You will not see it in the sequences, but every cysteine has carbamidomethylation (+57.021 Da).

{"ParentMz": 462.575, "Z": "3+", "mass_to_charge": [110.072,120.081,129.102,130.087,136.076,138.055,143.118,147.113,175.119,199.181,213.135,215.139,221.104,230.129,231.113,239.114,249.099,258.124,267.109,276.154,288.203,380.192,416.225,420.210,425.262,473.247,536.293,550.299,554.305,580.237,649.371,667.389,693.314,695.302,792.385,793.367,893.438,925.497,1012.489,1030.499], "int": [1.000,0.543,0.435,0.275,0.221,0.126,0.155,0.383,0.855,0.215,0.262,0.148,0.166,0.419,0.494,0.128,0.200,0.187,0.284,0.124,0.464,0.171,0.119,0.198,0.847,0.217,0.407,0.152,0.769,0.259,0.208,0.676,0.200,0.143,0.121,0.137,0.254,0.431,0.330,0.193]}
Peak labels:
y1: 147.113
y2: 276.154
y4: 420.210
y5: 580.237
y6: 693.314
y7: 792.385
y8: 893.438
y9: 1030.499
y1-H2O: 129.102
y1-NH3: 130.087
y9-H2O: 1012.489
a2: 199.181
int LEH: 380.192
Imm-H: 110.072
Suggested sequence: ILEHTVLCGSEK, confident, 99%
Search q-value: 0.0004; Specificity: one end was not made by the enzyme; Order not fixed by the main ion series: I1-E3, G9-S10

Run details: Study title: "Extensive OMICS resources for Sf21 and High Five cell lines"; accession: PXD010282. Organisms in this study: Spodoptera frugiperda and Trichoplusia ni. Sample details: strain: Sf21; material: cells; extract: tryptic peptides, high pH reversed-phase prefractionated; method: MaxQuant Andromeda peak list, HCD FTMS. The proteins were cleaved with trypsin. Processing: isotope clusters collapsed and converted to charge 1; other peaks left as measured.